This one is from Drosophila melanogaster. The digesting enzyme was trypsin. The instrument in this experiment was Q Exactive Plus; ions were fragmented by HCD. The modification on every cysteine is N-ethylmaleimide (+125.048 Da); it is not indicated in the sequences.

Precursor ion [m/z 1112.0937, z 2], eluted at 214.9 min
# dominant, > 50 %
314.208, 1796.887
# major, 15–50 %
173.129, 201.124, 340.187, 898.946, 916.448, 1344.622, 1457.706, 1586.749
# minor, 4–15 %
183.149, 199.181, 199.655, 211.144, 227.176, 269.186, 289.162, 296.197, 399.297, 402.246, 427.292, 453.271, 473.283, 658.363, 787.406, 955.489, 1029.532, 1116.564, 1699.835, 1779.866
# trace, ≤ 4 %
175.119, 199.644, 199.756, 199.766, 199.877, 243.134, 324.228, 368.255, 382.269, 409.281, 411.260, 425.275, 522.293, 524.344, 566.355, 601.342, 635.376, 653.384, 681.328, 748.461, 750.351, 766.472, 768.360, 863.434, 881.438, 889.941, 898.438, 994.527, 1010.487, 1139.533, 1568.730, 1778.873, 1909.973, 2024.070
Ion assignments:
173.129,a_2
175.119,y_1
183.149,internal LP-CO
199.181,internal IL-CO
201.124,b_2
211.144,internal LP
227.176,internal IL
243.134,internal IE
289.162,y_2
296.197,b_3-H2O
314.208,b_3
324.228,internal LLP
340.187,internal PIE
399.297,a_4
402.246,y_3
409.281,b_4-H2O
427.292,b_4
453.271,internal LPIE
473.283,y_4
524.344,b_5
601.342,y_5
658.363,y_6
681.328,internal PIELC
748.461,b_7-H2O
766.472,b_7
768.360,internal PIELCS
787.406,y_7
889.941,y_15-H2O(2+)
898.438,y_8-H2O
898.946,y_15(2+)
916.448,y_8
955.489,y_16(2+)
1029.532,y_9
1116.564,y_10
1344.622,y_11
1457.706,y_12
1568.730,y_13-H2O
1586.749,y_13
1699.835,y_14
1778.873,y_15-H2O
1779.866,y_15-NH3
1796.887,y_15
1909.973,y_16
ID: SILLPIELCSIEEGQALNR
Probability correct: 90%
Formula: C97H163N25O32S
Matched intensity: 92%
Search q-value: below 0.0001
Neutral mass: 2222.173 Da